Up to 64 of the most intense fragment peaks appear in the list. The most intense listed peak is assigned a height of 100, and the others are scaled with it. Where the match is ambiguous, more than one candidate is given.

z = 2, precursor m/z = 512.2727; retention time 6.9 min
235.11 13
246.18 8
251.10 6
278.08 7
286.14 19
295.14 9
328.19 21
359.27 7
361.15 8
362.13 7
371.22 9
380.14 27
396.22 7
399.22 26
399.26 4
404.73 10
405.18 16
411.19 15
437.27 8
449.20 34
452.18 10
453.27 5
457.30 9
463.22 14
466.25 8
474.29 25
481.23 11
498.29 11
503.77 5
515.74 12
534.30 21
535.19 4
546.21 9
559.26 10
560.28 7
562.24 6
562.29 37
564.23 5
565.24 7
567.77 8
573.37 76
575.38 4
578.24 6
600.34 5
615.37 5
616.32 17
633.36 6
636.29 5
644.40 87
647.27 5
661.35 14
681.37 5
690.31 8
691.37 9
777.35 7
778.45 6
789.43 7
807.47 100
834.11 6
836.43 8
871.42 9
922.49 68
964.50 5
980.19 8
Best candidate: TDYAVDLVK (high, 99%)
PTMs: none
Molecular formula: C46H74N10O16
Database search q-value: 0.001
From protein: Beta-xylanase (CHGG_00030, Q2HIC4)
Measured neutral mass: 1022.531 Da
Matched peaks:
246.18,y2 +VK
359.27,y3 +L
474.29,y4 +D
573.37,y5 +V
644.40,y6 +A
807.47,y7 +Y
922.49,y8 +D
380.14,b3 +TDY
362.13,b3-H2O
647.27,b6-H2O
235.11,int YA
328.19,int VDL
399.22,int AVDL
449.20,int DYAV

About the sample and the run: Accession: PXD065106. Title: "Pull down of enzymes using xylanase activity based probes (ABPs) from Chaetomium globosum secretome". Organism of origin: Chaetomium globosum. Activity-based probe pull-down of xylanases from the secretome of Chaetomium globosum grown on arabinoxylan. Biotinylated probe 3-Bio was compared with a DMSO control to find arabinoxylan-specific xylanases by streptavidin enrichment and LC-MS/MS. Experimental condition: material: secretome; medium: Mandels medium with 10 g/L arabinoxylan; extract: streptavidin bead pull-down, tryptic digest. Cleavage enzyme: trypsin. The mass spectrometer was timsTOF HT.